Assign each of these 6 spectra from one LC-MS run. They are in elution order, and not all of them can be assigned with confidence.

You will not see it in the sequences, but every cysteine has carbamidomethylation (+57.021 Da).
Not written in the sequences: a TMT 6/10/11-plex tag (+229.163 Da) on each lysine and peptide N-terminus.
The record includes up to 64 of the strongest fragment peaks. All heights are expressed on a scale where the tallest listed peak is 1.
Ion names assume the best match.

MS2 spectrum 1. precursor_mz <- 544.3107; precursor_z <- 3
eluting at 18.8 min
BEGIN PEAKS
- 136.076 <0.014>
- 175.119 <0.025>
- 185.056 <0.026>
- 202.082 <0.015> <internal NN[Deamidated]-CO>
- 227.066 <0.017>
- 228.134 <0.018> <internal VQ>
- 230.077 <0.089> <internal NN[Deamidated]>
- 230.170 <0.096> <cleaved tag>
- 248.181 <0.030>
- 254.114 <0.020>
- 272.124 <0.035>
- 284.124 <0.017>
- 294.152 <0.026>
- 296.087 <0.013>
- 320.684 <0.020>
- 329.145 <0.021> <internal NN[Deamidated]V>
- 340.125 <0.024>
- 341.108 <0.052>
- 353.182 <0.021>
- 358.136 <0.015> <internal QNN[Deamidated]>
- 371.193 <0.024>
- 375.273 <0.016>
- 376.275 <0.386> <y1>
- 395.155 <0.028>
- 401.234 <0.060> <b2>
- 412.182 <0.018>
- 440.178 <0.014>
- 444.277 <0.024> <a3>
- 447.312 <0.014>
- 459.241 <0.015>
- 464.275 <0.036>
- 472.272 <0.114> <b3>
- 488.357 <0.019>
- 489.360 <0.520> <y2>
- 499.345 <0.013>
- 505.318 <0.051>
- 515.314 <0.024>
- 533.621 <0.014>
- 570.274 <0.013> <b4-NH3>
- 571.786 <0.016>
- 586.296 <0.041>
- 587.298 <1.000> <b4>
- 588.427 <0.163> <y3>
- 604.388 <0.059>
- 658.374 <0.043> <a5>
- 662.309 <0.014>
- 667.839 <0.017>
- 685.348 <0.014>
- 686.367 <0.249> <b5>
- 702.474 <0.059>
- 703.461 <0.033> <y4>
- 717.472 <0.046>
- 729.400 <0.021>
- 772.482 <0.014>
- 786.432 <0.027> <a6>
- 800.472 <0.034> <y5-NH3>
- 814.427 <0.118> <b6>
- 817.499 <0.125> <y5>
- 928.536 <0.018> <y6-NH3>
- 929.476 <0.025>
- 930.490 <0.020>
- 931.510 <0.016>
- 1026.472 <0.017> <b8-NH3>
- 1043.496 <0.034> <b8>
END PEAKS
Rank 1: GNADVQNN[Deamidated]VLK
Confidence in the match: about even
Alternative assignments: GNADVQN[Deamidated]NVLK, about even
Positional isomers that this scan does not fully resolve.

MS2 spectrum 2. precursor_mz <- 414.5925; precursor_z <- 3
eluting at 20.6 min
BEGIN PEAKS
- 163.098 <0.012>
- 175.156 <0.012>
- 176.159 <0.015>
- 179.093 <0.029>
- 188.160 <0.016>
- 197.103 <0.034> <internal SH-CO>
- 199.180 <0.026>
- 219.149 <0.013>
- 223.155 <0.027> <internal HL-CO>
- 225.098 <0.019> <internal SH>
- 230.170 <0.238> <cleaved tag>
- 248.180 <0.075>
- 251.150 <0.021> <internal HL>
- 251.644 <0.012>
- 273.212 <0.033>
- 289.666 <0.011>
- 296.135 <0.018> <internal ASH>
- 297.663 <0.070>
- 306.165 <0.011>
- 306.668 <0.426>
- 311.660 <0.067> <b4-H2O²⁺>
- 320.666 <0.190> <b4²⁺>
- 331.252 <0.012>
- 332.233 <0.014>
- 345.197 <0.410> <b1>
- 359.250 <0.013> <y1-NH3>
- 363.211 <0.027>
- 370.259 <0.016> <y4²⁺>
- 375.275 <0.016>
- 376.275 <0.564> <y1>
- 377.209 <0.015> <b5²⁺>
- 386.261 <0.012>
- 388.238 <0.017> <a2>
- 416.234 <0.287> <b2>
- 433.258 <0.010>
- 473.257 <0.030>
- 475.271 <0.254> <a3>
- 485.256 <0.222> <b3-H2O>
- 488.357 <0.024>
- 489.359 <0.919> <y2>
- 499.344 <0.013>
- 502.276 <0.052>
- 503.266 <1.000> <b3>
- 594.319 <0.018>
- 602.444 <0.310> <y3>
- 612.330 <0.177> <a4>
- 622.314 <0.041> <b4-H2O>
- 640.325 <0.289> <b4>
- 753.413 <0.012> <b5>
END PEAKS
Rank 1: N[Deamidated]ASHLLK
Confidence in the match: almost certain

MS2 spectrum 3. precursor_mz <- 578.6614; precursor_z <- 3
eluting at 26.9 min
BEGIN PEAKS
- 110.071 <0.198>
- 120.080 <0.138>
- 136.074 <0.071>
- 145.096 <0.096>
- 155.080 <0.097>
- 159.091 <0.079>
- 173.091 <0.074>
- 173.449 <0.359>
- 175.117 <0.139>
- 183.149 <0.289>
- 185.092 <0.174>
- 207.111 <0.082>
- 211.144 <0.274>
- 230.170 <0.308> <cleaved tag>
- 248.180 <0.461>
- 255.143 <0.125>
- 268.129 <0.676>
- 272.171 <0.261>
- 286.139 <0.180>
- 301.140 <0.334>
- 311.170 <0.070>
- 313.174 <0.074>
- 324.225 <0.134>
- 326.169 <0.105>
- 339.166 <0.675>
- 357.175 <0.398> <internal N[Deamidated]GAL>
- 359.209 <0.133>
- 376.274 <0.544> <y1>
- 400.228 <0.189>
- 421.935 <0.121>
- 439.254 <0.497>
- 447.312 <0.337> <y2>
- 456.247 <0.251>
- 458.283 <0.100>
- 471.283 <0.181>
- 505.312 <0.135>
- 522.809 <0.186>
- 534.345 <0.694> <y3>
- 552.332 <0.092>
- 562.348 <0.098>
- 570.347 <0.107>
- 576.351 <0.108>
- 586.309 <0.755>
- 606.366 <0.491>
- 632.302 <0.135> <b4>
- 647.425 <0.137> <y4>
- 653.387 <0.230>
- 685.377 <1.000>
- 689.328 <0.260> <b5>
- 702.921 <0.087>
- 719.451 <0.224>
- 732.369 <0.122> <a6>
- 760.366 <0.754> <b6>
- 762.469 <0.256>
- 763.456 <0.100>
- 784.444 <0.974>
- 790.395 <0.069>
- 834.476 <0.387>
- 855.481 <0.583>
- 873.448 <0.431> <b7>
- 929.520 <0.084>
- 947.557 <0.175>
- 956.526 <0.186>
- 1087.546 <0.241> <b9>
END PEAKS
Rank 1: TDAN[Deamidated]GALVDISAK
Confidence in the match: highly likely

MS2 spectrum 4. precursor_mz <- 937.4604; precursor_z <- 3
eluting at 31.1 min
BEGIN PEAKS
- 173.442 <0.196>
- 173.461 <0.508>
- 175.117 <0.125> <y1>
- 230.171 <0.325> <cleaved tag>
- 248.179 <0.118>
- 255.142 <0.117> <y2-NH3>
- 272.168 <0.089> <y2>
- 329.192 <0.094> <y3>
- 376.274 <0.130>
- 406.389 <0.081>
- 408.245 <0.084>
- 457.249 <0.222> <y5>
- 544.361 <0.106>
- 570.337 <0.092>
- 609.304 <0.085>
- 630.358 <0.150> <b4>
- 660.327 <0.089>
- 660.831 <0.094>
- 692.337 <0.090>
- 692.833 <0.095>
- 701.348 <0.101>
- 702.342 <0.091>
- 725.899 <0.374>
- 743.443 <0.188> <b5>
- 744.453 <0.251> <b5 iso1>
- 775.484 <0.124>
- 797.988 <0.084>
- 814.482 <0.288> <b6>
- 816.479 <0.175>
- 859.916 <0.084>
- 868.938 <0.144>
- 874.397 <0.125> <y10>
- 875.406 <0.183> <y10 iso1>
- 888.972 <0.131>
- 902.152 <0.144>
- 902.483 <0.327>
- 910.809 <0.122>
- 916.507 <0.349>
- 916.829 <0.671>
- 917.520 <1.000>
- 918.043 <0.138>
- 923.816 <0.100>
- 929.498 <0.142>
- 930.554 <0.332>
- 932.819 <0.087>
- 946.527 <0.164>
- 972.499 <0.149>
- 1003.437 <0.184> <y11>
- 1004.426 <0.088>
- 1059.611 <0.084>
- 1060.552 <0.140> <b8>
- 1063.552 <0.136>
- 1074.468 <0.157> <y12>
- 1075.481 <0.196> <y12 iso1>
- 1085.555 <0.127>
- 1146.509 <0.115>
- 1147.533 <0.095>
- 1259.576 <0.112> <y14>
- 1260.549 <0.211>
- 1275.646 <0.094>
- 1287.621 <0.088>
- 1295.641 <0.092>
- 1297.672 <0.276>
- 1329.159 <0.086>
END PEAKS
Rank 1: ALSELAMDSSTTLNAAESSAGDGAGPR at M+2
Confidence in the match: highly likely

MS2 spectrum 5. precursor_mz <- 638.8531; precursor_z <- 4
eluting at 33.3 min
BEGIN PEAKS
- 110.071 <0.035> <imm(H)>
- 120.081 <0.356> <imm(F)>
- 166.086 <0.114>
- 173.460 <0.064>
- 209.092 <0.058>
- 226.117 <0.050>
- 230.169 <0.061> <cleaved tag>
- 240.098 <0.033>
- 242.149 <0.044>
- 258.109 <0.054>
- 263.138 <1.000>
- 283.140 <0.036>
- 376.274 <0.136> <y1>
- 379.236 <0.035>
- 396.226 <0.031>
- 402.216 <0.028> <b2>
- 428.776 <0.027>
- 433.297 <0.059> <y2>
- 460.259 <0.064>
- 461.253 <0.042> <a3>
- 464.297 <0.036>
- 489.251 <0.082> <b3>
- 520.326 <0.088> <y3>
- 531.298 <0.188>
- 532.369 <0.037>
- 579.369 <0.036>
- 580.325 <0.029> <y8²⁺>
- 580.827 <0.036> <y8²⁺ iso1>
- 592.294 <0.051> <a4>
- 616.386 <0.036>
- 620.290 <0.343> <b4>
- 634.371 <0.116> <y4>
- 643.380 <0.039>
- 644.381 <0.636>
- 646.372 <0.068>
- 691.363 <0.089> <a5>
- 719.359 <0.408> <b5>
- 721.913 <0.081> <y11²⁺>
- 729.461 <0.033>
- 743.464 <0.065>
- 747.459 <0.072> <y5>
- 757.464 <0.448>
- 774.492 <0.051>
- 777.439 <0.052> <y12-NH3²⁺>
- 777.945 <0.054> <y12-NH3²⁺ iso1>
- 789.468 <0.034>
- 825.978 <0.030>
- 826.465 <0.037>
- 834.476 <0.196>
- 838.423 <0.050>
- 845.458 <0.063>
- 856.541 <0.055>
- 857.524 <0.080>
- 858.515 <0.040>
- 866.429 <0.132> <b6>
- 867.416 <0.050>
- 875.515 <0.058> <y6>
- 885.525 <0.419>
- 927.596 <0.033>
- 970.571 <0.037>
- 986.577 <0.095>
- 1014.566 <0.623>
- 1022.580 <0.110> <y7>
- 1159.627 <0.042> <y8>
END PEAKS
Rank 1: GDSMVFP[Oxidation]QGLLHFQLNSGK at M+3
Confidence in the match: highly likely

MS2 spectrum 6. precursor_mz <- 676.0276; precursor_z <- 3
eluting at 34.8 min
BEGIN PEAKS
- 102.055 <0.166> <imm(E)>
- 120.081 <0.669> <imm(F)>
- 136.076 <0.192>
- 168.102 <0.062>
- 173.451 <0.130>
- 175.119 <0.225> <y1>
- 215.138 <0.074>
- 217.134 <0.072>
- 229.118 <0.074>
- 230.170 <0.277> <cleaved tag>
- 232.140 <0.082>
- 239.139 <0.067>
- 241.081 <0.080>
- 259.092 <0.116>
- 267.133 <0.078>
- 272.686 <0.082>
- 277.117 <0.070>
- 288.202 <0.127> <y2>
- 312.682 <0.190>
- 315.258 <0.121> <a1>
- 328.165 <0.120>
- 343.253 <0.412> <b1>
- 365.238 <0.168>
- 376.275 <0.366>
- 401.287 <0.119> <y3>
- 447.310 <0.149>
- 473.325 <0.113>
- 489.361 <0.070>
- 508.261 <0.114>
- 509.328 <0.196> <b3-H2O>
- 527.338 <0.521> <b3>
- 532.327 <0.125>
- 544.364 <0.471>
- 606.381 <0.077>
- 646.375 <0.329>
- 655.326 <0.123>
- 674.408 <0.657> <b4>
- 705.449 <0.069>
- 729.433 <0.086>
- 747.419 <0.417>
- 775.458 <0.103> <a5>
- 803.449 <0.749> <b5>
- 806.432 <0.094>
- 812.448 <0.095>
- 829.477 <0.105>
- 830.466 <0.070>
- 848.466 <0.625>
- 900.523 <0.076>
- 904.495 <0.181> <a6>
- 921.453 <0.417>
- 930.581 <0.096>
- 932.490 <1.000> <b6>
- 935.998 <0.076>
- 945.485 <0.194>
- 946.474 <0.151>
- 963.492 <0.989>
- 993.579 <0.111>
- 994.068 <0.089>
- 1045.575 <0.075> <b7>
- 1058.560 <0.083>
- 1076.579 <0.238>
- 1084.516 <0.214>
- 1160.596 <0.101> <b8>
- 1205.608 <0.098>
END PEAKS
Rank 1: LPSFEELDTTNM[Oxidation]LLR at M+2
Confidence in the match: highly likely
Alternative assignments: LP[Oxidation]SFEELDTTNMLLR at M+2, less likely
Positional isomers that this scan does not fully resolve.

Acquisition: The biological source of the sample is Arabidopsis thaliana. Recorded for this sample: material: seedling. The peptides come from proteins digested with trypsin. Instrument: Q Exactive, HCD.